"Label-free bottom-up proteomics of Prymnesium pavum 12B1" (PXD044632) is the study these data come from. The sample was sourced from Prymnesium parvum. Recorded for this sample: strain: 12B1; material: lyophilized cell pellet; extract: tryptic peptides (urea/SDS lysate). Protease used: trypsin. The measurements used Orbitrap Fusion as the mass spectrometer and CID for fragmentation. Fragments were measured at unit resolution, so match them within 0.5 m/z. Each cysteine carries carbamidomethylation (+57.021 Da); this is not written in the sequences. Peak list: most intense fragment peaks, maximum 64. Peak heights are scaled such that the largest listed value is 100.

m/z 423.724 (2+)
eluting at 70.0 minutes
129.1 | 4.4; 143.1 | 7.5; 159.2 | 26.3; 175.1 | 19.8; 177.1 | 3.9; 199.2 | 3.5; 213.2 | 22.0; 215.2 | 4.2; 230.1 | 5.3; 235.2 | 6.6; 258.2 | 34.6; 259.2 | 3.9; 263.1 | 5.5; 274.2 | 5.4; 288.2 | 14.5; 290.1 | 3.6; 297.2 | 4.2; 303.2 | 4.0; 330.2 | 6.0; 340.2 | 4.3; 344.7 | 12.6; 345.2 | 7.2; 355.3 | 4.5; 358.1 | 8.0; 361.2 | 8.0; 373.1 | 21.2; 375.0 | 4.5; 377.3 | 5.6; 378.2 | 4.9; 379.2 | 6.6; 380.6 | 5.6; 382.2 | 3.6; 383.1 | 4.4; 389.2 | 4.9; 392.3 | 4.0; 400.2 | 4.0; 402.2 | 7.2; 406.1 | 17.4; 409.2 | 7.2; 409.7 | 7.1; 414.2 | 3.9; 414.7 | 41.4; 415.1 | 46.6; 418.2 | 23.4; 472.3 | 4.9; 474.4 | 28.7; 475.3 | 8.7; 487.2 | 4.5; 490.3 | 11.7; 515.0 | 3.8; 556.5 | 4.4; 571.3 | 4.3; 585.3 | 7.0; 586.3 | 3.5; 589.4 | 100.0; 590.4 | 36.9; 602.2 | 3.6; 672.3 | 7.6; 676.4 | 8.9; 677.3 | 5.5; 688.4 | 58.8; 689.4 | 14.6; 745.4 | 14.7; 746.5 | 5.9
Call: TGVDWLR
Match probability: 98%
Mods: none | Calculated mass: 845.4396 Da | Protein match: AAA+ ATPase domain-containing protein (AB1Y20_012615, A0AB34ILW0) | Species: Prymnesium parvum | Residues whose order the peaks leave open: none
Fragment ions: 175.1: y1 | 230.1: a3 | 258.2: b3 | 288.2: y2 | 344.7: y5^2+ | 355.3: b4-H2O | 373.1: b4 | 415.1: precursor-H2O^2+ | 474.4: y3 | 475.3: y3 M+1 | 571.3: y4-H2O | 589.4: y4 | 590.4: y4 M+1 | 672.3: b6 | 688.4: y5 | 689.4: y5 M+1 | 745.4: y6 | 746.5: y6 M+1